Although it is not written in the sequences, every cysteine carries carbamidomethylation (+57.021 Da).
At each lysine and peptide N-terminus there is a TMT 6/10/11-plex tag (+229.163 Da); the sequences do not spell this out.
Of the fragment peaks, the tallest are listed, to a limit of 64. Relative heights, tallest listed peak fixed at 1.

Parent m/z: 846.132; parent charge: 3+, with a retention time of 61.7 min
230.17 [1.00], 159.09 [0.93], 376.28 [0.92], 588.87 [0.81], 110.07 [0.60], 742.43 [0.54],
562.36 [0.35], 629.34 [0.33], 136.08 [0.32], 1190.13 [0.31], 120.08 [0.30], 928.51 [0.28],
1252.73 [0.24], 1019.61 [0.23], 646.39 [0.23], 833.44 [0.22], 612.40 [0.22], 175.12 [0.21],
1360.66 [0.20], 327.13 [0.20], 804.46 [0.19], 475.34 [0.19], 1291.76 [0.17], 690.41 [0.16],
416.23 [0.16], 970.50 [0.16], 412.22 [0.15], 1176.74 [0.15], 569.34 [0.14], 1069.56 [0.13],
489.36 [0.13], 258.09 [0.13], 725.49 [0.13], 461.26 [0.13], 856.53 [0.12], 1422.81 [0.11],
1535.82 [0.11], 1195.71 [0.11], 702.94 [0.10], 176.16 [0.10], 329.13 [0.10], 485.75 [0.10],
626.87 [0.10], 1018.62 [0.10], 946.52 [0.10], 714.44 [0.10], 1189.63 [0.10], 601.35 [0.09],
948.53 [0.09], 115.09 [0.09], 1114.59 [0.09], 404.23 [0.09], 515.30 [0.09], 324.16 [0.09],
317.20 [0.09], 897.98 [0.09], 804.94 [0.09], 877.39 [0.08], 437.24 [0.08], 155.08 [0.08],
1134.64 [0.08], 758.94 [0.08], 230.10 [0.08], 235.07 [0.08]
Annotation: 376.28: y1 +K; 489.36: y2 +I; 1176.74: y7; 588.87: y7++; 1291.76: y8 +N(+0.98); 646.39: y8++; 1422.81: y9 +M; 804.94: y10++ +W; 897.98: y11++ +W; 317.20: b1 +S; 404.23: b2 +S; 461.26: b3 +G; 629.34: b5 +PA; 742.43: b6 +L; 928.51: b7 +W; 1114.59: b8 +W; 1360.66: b10 +MN(+0.98); 601.35: a5; 714.44: a6; 155.08: GP internal; 159.09: Imm-W; 230.17: intact tag
Likeliest peptide: SSGPALWWMN(+0.98)GSGKEIK
Confidence: 99%
Next best: none
Modifications: deamidation on N10; Molecular formula: C107[13C]12H185N24[15N]3O31S

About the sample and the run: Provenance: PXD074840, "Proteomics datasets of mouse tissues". In terms of species, the sample is from Mus musculus. Sample conditions: strain: C57BL/6N; sex: male and female mixed in TMT set. Digestion was done with trypsin. The instrument was Orbitrap Exploris 240, and the fragmentation method was HCD.